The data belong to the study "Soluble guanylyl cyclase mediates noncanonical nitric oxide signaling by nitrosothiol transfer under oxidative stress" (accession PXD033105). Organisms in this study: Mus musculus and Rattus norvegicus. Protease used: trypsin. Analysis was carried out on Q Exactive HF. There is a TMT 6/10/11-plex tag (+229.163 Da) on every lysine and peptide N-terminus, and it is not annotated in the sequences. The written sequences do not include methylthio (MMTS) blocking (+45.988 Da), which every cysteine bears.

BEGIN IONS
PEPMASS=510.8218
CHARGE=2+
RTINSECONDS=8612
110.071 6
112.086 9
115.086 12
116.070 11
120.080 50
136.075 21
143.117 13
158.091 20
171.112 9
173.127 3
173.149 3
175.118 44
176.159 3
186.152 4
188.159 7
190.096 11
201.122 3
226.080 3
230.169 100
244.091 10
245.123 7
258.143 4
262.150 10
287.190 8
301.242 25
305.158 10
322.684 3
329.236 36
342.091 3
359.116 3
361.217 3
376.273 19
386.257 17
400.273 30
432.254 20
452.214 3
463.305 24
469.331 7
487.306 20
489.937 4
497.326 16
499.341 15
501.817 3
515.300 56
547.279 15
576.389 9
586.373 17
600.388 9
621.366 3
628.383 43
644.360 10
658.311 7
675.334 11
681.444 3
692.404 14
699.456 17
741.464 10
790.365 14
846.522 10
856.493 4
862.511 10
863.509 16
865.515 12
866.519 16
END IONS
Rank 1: VAVSLFR - confident, 98%
PTMs: only the fixed ones
Molecular formula: C45[13C]4H82N11[15N]O11
Error: -3.9 ppm
Backbone bonds with an ion: 6 of 6
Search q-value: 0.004
Order taken from the database: none
Peak labels:
  230.169 cleaved tag
  120.080 imm(F)
  175.118 y(1)
  329.236 b(1)
  400.273 b(2)
  301.242 a(1)
  158.091 y(1)-NH3
  699.456 b(5)
  586.373 b(4)
  499.341 b(3)
  692.404 y(6)
  846.522 b(6)
  305.158 y(2)-NH3
  112.086 imm(R-NH3)
  258.143 int(AVS)
  681.444 b(5)-H2O
  621.366 y(5)
  501.817 prec-H2O++